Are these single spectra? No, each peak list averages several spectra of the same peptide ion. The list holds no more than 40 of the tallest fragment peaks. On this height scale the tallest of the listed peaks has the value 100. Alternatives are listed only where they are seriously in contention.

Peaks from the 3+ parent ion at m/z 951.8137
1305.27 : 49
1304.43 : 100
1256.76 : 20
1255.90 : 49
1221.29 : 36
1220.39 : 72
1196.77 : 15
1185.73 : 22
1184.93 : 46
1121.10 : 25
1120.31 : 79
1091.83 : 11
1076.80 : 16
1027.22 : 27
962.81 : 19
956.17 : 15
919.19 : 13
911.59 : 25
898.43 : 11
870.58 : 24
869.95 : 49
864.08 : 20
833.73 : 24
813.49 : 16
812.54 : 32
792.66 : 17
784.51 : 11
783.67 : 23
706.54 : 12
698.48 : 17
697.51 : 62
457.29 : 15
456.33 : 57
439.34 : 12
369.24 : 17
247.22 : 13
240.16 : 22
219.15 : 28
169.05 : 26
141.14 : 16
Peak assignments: y4 456.33, y7 697.51, y8 812.54, y9 911.59, y12 1196.77, y16^2 833.73, y17^2 898.43, y18^2 962.81, y19^2 1027.22, y20^2 1091.83, y21^2 1120.31, y22^2 1184.93, y23^2 1220.39, y24^2 1255.90, y25^2 1304.43, y25^3 869.95, y26^3 919.19, b2 247.22, y4-NH3 439.34, a2 219.15, y4 isotope 457.29, y7 isotope 698.48, y8 isotope 813.49
Candidate peptides:
#1 VFPAAEGEEEEVRVDATLVDGALPPSR 99%
PTMs: none
Chemical formula: C124H197N33O44
Theoretical neutral mass: 2852.4192 Da
Order taken from the database: V12-D15, A16-L18, G21-L23, P24-R27

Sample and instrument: Sampled organism(s): Zea mays. Peptide fragmentation: HCD. Fragment m/z values are accurate only to about 0.5.